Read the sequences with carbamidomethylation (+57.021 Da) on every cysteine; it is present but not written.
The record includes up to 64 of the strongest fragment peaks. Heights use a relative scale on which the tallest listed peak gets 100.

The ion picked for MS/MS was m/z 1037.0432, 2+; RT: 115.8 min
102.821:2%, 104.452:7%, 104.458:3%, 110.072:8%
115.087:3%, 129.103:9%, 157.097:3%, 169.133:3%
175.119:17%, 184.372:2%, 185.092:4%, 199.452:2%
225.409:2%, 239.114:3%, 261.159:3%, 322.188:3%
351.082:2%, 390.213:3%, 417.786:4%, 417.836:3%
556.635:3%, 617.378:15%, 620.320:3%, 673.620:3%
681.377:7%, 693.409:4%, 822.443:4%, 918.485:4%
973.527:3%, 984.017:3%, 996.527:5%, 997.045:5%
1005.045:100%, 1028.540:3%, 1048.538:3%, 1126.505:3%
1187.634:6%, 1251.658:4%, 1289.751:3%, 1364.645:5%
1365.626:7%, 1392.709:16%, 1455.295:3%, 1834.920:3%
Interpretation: GVPSPVREPEKTDM[+15.9949]VIFR (confidence 0.90)
Mods: oxidation on M14
Bonds covered: 7 of 17
Precursor neutral mass: 2072.072 Da
Order not shown by the fragments: G1-V2, P3-R7, P9-E10, K11-D13, M14-I16
Marked peaks:
102.821:2% unknown, 104.452:7% unknown, 104.458:3% unknown, 110.072:8% unknown
115.087:3% unknown, 129.103:9% a2, 157.097:3% b2, 169.133:3% unknown
175.119:17% y1, 184.372:2% unknown, 185.092:4% unknown, 199.452:2% unknown
225.409:2% unknown, 239.114:3% unknown, 261.159:3% unknown, 322.188:3% y2
351.082:2% unknown, 390.213:3% unknown, 417.786:4% unknown, 417.836:3% unknown
556.635:3% unknown, 617.378:15% y5-CH4SO, 620.320:3% unknown, 673.620:3% unknown
681.377:7% y5, 693.409:4% b7, 822.443:4% b8, 918.485:4% unknown
973.527:3% unknown, 984.017:3% unknown, 996.527:5% unknown, 997.045:5% unknown
1005.045:100% precursor-CH4SO++, 1028.540:3% precursor-NH3++, 1048.538:3% b10, 1126.505:3% unknown
1187.634:6% unknown, 1251.658:4% y10, 1289.751:3% unknown, 1364.645:5% unknown
1365.626:7% unknown, 1392.709:16% b13, 1455.295:3% unknown, 1834.920:3% unknown

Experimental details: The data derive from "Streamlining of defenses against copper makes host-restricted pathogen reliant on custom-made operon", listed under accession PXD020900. The sample was taken from Bordetella bronchiseptica. The digestion used trypsin. The mass spectrometer used for acquisition was Q Exactive.